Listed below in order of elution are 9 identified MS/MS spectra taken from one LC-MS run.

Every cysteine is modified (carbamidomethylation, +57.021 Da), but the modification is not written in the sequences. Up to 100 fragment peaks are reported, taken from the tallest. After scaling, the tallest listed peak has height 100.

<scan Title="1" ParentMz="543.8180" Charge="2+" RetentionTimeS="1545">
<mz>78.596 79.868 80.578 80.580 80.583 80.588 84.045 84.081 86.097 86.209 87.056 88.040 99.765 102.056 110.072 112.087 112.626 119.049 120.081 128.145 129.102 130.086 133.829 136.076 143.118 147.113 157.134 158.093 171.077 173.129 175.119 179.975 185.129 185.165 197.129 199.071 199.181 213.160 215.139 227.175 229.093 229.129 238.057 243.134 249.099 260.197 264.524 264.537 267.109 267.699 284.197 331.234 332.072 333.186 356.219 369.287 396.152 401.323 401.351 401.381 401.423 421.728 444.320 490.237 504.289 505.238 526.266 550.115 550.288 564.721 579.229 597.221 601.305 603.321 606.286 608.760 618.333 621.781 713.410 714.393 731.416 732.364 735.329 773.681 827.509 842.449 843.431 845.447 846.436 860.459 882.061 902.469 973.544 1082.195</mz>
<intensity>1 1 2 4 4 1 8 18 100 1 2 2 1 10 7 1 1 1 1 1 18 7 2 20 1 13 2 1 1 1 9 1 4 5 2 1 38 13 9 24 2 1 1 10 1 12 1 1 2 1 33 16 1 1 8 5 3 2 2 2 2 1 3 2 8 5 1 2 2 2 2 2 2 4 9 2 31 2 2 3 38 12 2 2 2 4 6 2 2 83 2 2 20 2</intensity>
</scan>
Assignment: ILELNSNRK
Chance of being right: 99%
Modified residues: none | Formula: C46H83N15O15 | Mass error: +2.0 ppm | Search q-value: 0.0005
Matched peaks:
immonium L/I: 86.097
y7: 860.459
a2: 199.181
y6: 731.416
y5: 618.333
b2: 227.175
y8: 973.544
immonium K-NH3: 84.081
y1-H2O: 129.102
y1: 147.113
immonium E: 102.056
int. LE: 243.134
int. LE-CO: 215.139
b3: 356.219
y4: 504.289
immonium E-H2O: 84.045
y1-NH3: 130.086
y7-NH3: 843.431
y7-H2O: 842.449
y6-NH3: 714.393
y5-NH3: 601.305
immonium N: 87.056
y6-H2O: 713.410
y7-H2O++: 421.728
immonium R-NH3: 112.087

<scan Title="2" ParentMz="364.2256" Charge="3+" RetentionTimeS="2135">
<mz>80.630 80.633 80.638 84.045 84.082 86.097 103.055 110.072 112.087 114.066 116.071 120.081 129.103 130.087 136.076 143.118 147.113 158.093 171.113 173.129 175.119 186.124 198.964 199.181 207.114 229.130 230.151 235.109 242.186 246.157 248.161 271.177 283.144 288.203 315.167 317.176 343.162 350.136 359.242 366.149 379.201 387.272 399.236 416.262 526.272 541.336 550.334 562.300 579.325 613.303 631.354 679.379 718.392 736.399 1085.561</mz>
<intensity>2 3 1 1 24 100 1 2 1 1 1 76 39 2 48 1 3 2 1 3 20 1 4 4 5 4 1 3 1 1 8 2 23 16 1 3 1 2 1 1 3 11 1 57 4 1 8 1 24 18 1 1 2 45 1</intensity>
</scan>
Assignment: LLKGEYVIR
Chance of being right: 99%
Modified residues: none | Formula: C51H87N13O13 | Mass error: +0.3 ppm | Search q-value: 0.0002
Matched peaks:
immonium L/I: 86.097
immonium Y: 136.076
y6: 736.399
immonium K-NH3: 84.082
y1: 175.119
y2: 288.203
y3: 387.272
y4: 550.334
a2: 199.181
y2-NH3: 271.177
int. GEY: 350.136
y1-NH3: 158.093
y6-H2O: 718.392
immonium R-NH3: 112.087
y5: 679.379
int. KGE: 315.167
immonium E-H2O: 84.045
b5: 541.336
int. LK: 242.186
int. KG: 186.124

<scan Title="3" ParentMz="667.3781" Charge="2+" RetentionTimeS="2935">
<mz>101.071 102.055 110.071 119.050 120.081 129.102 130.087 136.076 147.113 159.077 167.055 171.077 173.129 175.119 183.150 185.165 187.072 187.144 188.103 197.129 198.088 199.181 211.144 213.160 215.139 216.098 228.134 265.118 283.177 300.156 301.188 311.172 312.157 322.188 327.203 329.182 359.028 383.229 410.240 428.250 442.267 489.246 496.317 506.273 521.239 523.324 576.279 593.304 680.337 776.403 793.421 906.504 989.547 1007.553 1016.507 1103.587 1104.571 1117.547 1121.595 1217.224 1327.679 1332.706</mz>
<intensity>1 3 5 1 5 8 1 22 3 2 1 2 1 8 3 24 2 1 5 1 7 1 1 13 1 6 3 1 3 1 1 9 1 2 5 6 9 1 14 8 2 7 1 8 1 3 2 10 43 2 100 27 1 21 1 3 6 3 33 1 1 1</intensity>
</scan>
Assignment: VINTILSSPYAR
Chance of being right: 99%
Modified residues: none | Formula: C60H100N16O18 | Mass error: +1.1 ppm | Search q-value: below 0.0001
Matched peaks:
y7: 793.421
y6: 680.337
y10: 1121.595
y8: 906.504
a2: 185.165
immonium Y: 136.076
y9: 1007.553
b4-H2O: 410.240
b2: 213.160
y5: 593.304
int. INT-H2O: 311.172
y4: 506.273
b4: 428.250
y1: 175.119
int. NT-H2O: 198.088
y4-NH3: 489.246
y10-NH3: 1104.571
int. NT: 216.098
int. INT: 329.182
b3: 327.203
int. NT-CO: 188.103
b5-H2O: 523.324
int. IN: 228.134
y10-H2O: 1103.587
int. INTI: 442.267
y5-NH3: 576.279
int. TI: 215.139
int. TI-CO: 187.144
int. TI-H2O: 197.129
y9-H2O: 989.547

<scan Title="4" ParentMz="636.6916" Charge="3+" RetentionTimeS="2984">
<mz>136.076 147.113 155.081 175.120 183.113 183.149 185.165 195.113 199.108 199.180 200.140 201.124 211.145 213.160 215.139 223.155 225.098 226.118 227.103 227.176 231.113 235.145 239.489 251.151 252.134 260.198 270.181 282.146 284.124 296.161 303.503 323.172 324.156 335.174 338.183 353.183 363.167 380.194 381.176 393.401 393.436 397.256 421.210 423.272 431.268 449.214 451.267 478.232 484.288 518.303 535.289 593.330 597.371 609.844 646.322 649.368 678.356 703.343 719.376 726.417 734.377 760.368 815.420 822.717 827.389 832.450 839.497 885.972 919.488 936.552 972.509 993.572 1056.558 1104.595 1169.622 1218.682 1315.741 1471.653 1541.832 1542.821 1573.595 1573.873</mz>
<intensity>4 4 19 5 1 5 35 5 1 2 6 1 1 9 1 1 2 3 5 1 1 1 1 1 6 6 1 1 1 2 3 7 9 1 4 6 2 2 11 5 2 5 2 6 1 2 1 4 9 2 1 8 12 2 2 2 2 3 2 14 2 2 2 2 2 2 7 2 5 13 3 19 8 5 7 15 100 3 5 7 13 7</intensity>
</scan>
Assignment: IVGPPEPPQGPLEISHIK
Chance of being right: 99%
Modified residues: none | Formula: C88H142N22O25 | Mass error: +0.7 ppm | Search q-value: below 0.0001
Matched peaks:
y12: 1315.741
a2: 185.165
int. GP: 155.081
y9: 993.572
y11: 1218.682
y6: 726.417
y8: 936.552
y5: 597.371
int. GPPE: 381.176
y4: 484.288
b2: 213.160
int. PPE: 324.156
b6: 593.330
y7: 839.497
int. PPQ: 323.172
int. GPP: 252.134
y2: 260.198
y3: 397.256
int. PL-CO: 183.149
int. PE: 227.103
y10-NH3: 1104.595
y14: 1541.832
int. PP: 195.113
int. ISH: 338.183
y1: 147.113
int. PQ: 226.118
b10: 972.509
int. SH: 225.098
y11++: 609.844
int. PPQG: 380.194
int. PPEP: 421.210
int. PPEPPQ: 646.322
y12-H2O++: 649.368
int. ISHI: 451.267
int. HI-CO: 223.155
int. IS-H2O: 183.113
int. HI: 251.151
int. PL: 211.145
int. PE-CO: 199.108
int. IS: 201.124
b3: 270.181

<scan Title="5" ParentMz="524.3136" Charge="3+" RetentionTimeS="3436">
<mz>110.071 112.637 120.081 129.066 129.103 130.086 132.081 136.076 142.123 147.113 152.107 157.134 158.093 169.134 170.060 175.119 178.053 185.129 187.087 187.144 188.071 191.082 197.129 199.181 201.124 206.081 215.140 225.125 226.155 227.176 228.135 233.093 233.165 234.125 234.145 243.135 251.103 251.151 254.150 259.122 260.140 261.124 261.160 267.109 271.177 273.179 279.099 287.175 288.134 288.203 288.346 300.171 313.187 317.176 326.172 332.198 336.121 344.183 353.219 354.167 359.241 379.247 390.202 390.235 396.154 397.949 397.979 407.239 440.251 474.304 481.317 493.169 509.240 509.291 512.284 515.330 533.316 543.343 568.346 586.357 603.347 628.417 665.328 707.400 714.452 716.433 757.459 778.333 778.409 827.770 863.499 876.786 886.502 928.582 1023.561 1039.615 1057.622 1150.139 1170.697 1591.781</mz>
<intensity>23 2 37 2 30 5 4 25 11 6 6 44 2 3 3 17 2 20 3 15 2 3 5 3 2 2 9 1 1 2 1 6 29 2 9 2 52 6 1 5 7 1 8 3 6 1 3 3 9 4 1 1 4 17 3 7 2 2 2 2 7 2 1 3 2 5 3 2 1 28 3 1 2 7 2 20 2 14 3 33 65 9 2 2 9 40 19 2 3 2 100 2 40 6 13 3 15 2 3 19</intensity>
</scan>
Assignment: LTWLETLKPVGVSK
Chance of being right: 90%
Modified residues: none | Formula: C74H123N17O20 | Mass error: +3.8 ppm | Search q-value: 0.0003
Matched peaks:
y6: 586.357
y1-H2O: 129.103
a2: 187.144
y10: 1057.622
y7: 714.452
y2: 234.145
b2: 215.140
y1: 147.113
y9: 928.582
b2-H2O: 197.129
y1-NH3: 130.086
y6-H2O: 568.346
y4: 390.235
y10-H2O: 1039.615
Probable co-eluting peptide: DYGVLHEELGVALR, charge 3, m/z 524.28; its peaks: y1 175.119, b2 279.099, y2 288.203, b3 336.121, y3 359.241, y5 515.330, y6 628.417, y7 757.459, y8 886.502, y9 1023.561

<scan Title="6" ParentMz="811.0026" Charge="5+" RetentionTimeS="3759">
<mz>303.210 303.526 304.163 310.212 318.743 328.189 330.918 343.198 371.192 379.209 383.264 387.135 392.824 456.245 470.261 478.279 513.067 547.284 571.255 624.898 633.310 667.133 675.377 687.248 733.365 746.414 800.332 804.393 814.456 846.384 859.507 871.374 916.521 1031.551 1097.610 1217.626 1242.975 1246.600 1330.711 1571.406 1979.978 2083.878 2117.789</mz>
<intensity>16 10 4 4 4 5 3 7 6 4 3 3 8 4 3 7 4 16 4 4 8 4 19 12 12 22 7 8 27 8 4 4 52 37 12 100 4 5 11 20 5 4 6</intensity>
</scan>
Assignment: AADLVQIHPQDAEAICTHQEEINHLWDGLAATAEKR
Chance of being right: 90%
Modified residues: only the fixed ones | Formula: C174H272N52O58S | Mass error: +2.8 ppm | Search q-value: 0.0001
Matched peaks:
y11: 1217.626
y9: 916.521
y10: 1031.551
y7: 746.414
y6: 675.377
y2: 303.210
y12: 1330.711
a4: 343.198
int. VQIH: 478.279
b4: 371.192
int. DLV: 328.189
int. QIH: 379.209
int. DLVQ: 456.245
b5: 470.261

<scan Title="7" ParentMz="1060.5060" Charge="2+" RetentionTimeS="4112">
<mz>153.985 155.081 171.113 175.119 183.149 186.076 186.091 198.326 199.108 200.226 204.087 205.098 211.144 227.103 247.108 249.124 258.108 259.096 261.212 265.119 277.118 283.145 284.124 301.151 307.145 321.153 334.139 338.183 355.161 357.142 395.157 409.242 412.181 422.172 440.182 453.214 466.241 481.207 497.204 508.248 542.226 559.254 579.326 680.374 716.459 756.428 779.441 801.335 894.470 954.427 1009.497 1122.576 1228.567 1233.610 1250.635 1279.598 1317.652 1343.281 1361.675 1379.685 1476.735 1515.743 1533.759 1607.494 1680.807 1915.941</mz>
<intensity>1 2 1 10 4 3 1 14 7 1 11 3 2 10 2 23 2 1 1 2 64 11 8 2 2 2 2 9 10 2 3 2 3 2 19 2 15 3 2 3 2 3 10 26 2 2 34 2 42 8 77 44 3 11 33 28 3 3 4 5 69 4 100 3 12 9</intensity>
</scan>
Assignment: FEYFGPEQIDDVTLQYR
Chance of being right: 99%
Modified residues: none | Formula: C98H138N22O31 | Mass error: +3.6 ppm | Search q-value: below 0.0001
Matched peaks:
y13: 1533.759
y8: 1009.497
y12: 1476.735
b2: 277.118
y9: 1122.576
y7: 894.470
y6: 779.441
y10: 1250.635
y5: 680.374
a2: 249.124
b3: 440.182
y3: 466.241
y10-NH3: 1233.610
y1: 175.119
int. PE: 227.103
int. PEQ: 355.161
y4: 579.326
y2: 338.183
int. GPE: 284.124
int. PE-CO: 199.108
y11: 1379.685
y11-H2O: 1361.675
y13-H2O: 1515.743
int. FG: 205.098
int. GPEQ: 412.181
int. GP: 155.081
int. EYFG: 497.204
b3-H2O: 422.172
int. EQ: 258.108
y2-NH3: 321.153

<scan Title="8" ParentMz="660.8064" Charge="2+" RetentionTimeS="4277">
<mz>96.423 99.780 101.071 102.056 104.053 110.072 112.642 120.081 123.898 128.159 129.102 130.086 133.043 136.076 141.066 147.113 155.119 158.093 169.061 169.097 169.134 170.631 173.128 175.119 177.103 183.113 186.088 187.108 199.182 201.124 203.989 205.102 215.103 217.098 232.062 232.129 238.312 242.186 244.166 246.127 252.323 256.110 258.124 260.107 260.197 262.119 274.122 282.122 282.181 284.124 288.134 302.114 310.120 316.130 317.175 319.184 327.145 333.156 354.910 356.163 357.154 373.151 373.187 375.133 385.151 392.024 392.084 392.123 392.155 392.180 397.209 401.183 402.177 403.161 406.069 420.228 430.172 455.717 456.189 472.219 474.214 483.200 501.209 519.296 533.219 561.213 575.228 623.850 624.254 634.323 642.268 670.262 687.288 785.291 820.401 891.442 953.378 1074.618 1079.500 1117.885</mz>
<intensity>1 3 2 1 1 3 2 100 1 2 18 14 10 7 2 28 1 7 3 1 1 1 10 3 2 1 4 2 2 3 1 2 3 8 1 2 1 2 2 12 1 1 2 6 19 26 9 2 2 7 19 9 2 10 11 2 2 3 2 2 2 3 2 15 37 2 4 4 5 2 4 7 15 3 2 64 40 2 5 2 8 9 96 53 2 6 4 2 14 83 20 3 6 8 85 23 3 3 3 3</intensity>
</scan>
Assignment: [-17.0265]-QGFNAWDVCLK
Chance of being right: 99%
Modified residues: cyclisation to pyroglutamate on the N-terminus | Formula: C60H85N15O17S | Mass error: +1.1 ppm | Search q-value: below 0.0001
Matched peaks:
immonium F: 120.081
b5: 501.209
y6: 820.401
y5: 634.323
y3: 420.228
y4: 519.296
b4: 430.172
y1: 147.113
int. FN: 262.119
y7: 891.442
y2: 260.197
a3: 288.134
y1-H2O: 129.102
int. DVC: 375.133
a4: 402.177
y1-NH3: 130.086
int. CL-CO: 246.127
immonium C(cam): 133.043
b3: 316.130
int. WD: 302.114
int. CL: 274.122
b5-H2O: 483.200
b7-NH3: 785.291
int. NA-CO: 158.093
int. WDV: 401.183
b6: 687.288
int. VC: 260.107
int. WDVC: 561.213
int. NA: 186.088
int. DV: 215.103
int. FNA: 333.156
int. AWD: 373.151
b2: 169.061
b6-NH3: 670.262
int. AWDV: 472.219
immonium Q: 101.071
int. AW: 258.124
a2: 141.066
y2-H2O: 242.186
int. DV-CO: 187.108

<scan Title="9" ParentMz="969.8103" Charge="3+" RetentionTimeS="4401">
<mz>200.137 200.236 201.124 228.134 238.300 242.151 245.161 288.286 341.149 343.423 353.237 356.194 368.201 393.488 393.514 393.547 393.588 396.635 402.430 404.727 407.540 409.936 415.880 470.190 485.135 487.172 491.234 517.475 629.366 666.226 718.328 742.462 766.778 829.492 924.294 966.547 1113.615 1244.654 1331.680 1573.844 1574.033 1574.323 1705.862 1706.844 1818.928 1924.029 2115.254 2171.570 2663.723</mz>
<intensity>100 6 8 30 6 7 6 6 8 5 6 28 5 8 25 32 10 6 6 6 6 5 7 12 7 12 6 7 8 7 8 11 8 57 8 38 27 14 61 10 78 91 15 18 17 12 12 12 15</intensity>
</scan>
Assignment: NIQPENETYLCTLSMFHSLNLINR
Chance of being right: 90%
Modified residues: only the fixed ones | Formula: C126H199N35O40S2 | Mass error: +1.2 ppm | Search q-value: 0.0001
Matched peaks:
a2: 200.137
y11: 1331.680
y7: 829.492
y8: 966.547
b2: 228.134
b3: 356.194
y9: 1113.615
y15: 1818.928
y14: 1705.862
y10: 1244.654
int. PENE: 470.190
y6: 742.462
int. LS: 201.124
y5: 629.366
int. IQ: 242.151

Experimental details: Organism(s): Schistosoma mansoni. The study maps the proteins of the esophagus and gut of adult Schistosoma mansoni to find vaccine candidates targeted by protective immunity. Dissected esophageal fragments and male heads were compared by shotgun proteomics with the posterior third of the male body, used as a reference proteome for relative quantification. Sample conditions: material: esophageal fragment; time: adult, 45 days after mouse infection. Protease used: trypsin.